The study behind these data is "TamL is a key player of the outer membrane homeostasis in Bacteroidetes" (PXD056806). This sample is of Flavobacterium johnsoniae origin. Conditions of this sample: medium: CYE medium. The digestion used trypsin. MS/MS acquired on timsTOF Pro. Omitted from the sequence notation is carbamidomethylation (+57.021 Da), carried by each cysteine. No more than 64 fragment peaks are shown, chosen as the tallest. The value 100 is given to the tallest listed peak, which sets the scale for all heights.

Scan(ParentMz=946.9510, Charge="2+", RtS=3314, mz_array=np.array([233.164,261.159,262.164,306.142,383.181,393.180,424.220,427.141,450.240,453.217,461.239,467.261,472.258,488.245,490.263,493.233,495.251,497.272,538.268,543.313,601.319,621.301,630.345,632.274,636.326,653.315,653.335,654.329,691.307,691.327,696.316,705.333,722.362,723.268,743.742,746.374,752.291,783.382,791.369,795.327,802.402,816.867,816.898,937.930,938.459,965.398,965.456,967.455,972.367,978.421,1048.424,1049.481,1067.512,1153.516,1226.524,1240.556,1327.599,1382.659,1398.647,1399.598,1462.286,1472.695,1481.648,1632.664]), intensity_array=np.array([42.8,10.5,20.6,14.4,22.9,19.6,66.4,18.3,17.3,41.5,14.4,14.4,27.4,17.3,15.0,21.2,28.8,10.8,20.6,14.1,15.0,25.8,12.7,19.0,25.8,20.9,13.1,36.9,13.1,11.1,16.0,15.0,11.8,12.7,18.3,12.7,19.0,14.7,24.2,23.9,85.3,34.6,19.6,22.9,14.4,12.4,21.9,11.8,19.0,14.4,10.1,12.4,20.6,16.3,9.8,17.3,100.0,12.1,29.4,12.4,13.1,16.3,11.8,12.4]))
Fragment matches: a2 = 233.164, b2 = 261.159, int(YAA) = 306.142, b3 = 424.220, a4 = 467.261, b4 = 495.251, y5 = 543.313, y6 = 630.345, b6 = 653.335, y14-NH3++ = 691.307, b7-H2O = 722.362, y8 = 802.402, y16++ = 816.867, parent-H2O++ = 937.930, y9 = 965.456, y10-NH3 = 1049.481, y11 = 1153.516, y12 = 1240.556, y13 = 1327.599, y14 = 1398.647
Putative peptide: FIYAASSSTYGDSEGLPK
P(correct): 99%
Also possible: none
Precursor mass error: +1.8 ppm
Backbone bonds with an ion: 10 of 17
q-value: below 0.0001
Source protein: LPS biosynthesis protein WbpP (BKM63_03135, A0A1J7CPV1)
Organism: Flavobacterium johnsoniae
Neutral mass: 1891.887 Da
Order not fixed by the main ion series: F1-I2, S8-T9, G11-D12, E14-K18